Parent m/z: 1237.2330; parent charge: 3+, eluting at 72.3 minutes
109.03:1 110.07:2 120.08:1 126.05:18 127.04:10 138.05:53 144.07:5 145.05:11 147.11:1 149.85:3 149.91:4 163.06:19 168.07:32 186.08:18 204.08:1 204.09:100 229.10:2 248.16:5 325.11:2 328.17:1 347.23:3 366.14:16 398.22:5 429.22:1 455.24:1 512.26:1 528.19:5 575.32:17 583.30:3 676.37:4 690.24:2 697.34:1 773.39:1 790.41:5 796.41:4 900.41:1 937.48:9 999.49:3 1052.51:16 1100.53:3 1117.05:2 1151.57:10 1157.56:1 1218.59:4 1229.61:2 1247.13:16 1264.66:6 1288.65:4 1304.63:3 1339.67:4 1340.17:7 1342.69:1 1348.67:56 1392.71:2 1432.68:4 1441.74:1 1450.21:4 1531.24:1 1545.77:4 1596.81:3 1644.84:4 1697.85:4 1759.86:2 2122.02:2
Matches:
- FIHGGAN[Glycan:HexNAc2Hex5]VTGFQLVDFNTPMVTK: 0.90
Mods: an N-glycan of composition HexNAc2Hex5 on N7 | Formula: C160H249N31O67S | Monoisotopic mass: 3708.6751 Da | Order not fixed by the main ion series: F1-I2, G10-F11, P19-M20
Annotation:
mz,ion
147.11,y1
248.16,y2
347.23,y3
575.32,y5
676.37,y6
790.41,y7
937.48,y8
1052.51,y9
1151.57,y10
1264.66,y11
1392.71,y12
1596.81,y14
1697.85,y15
1117.05,y21^2+
398.22,b3
455.24,b4
512.26,b5
583.30,b6
697.34,b7
796.41,b8
1229.61,b12
1342.69,b13
773.39,y7-NH3
999.49,b19-H2O^2+
138.05,HexNAc fragment oxonium
144.07,HexNAc fragment oxonium
168.07,HexNAc-2H2O oxonium
186.08,HexNAc-H2O oxonium
204.09,HexNAc oxonium
366.14,HexHexNAc oxonium
528.19,Hex2HexNAc oxonium
1247.13,Y0^2+
1348.67,Y1^2+
1450.21,Y2^2+
1531.24,Y3^2+
229.10,internal PM
328.17,internal PMV
429.22,internal TPMV
110.07,imm H
120.08,imm F

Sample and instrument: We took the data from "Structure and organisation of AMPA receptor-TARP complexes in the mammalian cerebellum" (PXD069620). organism=Sus scrofa domesticus. Protease: trypsin. The fragmentation method was HCD, and the measurements were made on Q Exactive Plus.